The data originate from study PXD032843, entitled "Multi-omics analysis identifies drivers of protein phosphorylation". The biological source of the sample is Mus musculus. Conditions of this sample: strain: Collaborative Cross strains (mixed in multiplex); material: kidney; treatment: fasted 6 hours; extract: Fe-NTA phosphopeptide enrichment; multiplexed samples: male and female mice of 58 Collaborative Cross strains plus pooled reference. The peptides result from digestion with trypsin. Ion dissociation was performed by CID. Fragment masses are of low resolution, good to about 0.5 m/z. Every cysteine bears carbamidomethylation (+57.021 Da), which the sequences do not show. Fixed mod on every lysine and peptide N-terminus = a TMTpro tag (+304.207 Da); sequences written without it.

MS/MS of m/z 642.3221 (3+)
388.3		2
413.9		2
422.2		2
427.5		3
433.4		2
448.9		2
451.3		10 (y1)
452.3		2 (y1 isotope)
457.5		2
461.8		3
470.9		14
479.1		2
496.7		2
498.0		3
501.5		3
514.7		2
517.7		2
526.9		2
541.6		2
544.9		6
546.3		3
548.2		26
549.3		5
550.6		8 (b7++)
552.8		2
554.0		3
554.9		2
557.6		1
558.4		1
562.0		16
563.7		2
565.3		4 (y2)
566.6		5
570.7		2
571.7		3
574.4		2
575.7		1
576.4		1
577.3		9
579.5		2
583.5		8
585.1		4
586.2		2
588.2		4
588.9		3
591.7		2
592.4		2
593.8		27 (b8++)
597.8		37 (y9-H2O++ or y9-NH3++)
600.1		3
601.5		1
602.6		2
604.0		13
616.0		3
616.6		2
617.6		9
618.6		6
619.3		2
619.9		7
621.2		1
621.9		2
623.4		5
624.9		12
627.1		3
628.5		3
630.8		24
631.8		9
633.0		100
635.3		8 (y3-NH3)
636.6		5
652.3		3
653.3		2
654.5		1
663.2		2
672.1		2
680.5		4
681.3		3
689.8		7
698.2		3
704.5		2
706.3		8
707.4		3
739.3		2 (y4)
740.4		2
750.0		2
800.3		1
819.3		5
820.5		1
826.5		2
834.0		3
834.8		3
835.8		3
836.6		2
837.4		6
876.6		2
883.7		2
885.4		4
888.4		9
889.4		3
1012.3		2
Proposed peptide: ELS[Phospho]PSNSSSSNK 0.65; else ELSPS[Phospho]NSSSSNK 0.20; else ELSPSNS[Phospho]SSSNK 0.10
Too few site-determining ions to place the modification firmly.
Protein match: Zinc finger protein 318 (Znf318, Q99PP2)
Species: Mus musculus
Neutral mass: 1923.944 Da